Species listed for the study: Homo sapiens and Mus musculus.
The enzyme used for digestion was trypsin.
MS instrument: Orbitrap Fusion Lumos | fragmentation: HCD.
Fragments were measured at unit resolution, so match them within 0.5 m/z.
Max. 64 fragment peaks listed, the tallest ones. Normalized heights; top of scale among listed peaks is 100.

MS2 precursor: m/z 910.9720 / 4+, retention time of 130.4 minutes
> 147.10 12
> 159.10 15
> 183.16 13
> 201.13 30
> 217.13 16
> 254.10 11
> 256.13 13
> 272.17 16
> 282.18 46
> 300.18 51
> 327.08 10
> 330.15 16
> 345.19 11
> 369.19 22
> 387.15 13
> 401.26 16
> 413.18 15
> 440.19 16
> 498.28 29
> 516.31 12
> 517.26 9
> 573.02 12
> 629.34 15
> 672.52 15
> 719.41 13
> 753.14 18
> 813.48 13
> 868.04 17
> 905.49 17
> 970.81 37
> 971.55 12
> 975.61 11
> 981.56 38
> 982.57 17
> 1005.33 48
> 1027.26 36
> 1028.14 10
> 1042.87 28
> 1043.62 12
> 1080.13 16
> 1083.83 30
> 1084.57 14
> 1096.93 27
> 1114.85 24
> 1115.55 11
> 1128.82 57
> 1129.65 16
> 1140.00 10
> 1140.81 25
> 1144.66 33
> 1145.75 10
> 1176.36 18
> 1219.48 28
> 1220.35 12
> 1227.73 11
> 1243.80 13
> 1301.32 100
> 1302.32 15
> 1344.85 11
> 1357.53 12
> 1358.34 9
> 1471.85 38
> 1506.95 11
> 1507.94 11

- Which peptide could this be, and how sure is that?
  * [+42.0106]-ASVSELAC[+125.0477]IYSALILHDDEVTVTEDKINALIK (prob. 99%)

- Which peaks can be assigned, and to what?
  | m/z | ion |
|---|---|
| 147.10 | y1 |
| 1043.62 | y9 |
| 1144.66 | y10 |
| 573.02 | y10^2+ |
| 1243.80 | y11 |
| 1344.85 | y12 |
| 970.81 | y17^2+ |
| 1027.26 | y18^2+ |
| 1083.83 | y19^2+ |
| 1219.48 | y22^2+ |
| 813.48 | y22^3+ |
| 1357.53 | y24^2+ |
| 905.49 | y24^3+ |
| 981.56 | y25^3+ |
| 1506.95 | y26^2+ |
| 1005.33 | y26^3+ |
| 1042.87 | y27^3+ |
| 1114.85 | y29^3+ |
| 201.13 | b2 |
| 300.18 | b3 |
| 387.15 | b4 |
| 516.31 | b5 |
| 629.34 | b6 |
| 183.16 | b2-H2O |
| 282.18 | b3-H2O |
| 369.19 | b4-H2O |
| 498.28 | b5-H2O |
| 272.17 | a3 |
| 1140.00 | y20^2+ or b20-H2O^2+ |
| 1145.75 | y10 13C |

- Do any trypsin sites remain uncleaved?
  The chain stayed uncut after K26, which makes 1.